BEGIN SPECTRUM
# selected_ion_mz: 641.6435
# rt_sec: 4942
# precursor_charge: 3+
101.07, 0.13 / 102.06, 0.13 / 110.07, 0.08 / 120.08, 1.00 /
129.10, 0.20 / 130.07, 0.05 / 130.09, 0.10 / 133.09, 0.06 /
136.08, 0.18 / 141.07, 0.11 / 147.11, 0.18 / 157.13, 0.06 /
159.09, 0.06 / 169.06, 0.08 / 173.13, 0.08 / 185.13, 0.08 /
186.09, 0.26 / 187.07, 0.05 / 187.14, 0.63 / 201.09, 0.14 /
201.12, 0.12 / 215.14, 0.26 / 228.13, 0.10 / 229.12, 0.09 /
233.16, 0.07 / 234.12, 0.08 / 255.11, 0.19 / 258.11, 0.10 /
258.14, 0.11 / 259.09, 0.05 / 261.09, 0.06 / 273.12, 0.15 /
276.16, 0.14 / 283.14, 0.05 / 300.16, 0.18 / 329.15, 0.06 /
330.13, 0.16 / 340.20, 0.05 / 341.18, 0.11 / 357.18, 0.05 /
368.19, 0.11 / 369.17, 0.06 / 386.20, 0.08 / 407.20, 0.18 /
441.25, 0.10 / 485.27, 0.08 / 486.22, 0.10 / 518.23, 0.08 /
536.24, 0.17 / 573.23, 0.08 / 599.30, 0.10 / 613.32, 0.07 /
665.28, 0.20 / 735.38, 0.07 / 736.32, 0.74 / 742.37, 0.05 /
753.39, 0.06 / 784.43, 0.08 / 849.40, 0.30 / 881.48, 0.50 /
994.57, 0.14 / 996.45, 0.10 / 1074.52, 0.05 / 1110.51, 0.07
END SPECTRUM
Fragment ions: y1 +K 147.11; y2 +E 276.16; y3 +M 407.20; y4 +E 536.24; y5 +E 665.28; y6 +A 736.32; y7 +L 849.40; y9 +NF 1110.51; b2 +AN 186.09; b3 +S 273.12; b4 +L 386.20; b5 +V 485.27; b6 +Q 613.32; b7 +E 742.37; b10 +ANF 1074.52; y1-H2O 129.10; y1-NH3 130.09; y2-H2O 258.14; y4-H2O 518.23; b2-NH3 169.06; b3-H2O 255.11; b4-H2O 368.19; b4-NH3 369.17; internal LA-CO 157.13; internal SL-CO 173.13; internal LA 185.13; internal EA 201.09; internal SL 201.12; internal VQ 228.13; internal QE 258.11; internal EE 259.09; internal EM 261.09; internal QEA 329.15; internal AEE 330.13; internal VQE 357.18; imm(Q) 101.07; imm(E) 102.06; imm(F) 120.08
Matches:
1) ANSLVQEANFLAEEMEK - 99%
Molecular formula: C82H131N21O30S
Calculated mass: 1921.9091 Da
Matched intensity: 63%
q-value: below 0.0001
Order taken from the database: A1-N2, N9-F10

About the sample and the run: Sample from Drosophila melanogaster. The peptides result from digestion with trypsin. Mass spectrometer Q Exactive, fragmentation HCD.